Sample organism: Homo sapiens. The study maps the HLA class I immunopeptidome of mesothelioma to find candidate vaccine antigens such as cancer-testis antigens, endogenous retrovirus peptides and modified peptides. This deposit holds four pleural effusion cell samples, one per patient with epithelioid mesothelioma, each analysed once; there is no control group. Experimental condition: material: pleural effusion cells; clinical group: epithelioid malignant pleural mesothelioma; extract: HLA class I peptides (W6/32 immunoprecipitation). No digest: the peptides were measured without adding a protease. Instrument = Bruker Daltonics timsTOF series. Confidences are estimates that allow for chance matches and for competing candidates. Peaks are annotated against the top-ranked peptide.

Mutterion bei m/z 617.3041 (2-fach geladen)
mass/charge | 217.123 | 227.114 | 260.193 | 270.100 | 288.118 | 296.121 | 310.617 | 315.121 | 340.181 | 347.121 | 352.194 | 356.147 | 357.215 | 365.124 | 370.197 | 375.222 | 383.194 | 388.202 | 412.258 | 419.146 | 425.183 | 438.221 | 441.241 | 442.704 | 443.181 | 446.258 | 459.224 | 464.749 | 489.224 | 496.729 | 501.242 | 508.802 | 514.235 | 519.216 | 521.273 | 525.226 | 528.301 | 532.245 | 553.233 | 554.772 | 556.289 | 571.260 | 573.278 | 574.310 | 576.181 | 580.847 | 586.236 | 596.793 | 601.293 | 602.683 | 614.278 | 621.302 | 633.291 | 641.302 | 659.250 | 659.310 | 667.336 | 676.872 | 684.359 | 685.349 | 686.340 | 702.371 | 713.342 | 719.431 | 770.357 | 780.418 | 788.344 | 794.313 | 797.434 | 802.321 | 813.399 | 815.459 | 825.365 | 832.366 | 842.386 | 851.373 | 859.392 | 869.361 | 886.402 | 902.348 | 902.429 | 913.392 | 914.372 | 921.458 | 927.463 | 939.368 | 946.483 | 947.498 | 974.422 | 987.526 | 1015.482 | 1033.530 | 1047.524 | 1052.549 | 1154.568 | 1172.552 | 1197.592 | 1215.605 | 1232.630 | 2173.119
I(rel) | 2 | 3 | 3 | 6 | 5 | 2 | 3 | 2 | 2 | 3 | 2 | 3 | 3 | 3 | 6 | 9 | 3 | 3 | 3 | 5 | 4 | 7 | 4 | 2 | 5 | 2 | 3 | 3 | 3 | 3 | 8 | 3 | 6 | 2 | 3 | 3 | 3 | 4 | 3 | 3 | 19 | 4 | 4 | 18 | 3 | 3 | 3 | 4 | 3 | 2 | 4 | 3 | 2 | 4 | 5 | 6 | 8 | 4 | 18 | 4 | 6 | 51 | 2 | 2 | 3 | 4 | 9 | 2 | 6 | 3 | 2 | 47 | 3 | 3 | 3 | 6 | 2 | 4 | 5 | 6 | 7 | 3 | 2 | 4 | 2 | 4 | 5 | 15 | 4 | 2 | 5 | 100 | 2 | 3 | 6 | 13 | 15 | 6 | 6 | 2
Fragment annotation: y2 (260.19), y3 (375.22), y4 (446.26), y5 (574.31), y6 (702.37), y7 (815.46), y8 (946.48), y9 (1033.53), b3 (288.12), b5 (532.25), b7 (788.34), b8 (859.39), b9 (974.42), y3-H2O (357.22), y6-H2O (684.36), y6-NH3 (685.35), y7-H2O (797.43), y8-H2O^2 (464.75), y10-NH3^2 (573.28), b3-H2O (270.10), b5-H2O (514.24), b7-H2O (770.36), int. LQQA (441.24), int. QQAD (443.18), int. MLQQ (501.24)
Top candidate: AESMLQQADKL
How sure: firm
Modifications: none
Molecular formula: C51H88N14O19S
Calculated monoisotopic mass: 1232.6071 Da
Error: -10.9 ppm
Intensity explained: 51%
Backbone bonds with an ion: 8 of 10
Species: Homo sapiens
Neutral mass: 1232.594 Da
Order not shown by the fragments: A1-E2, K10-L11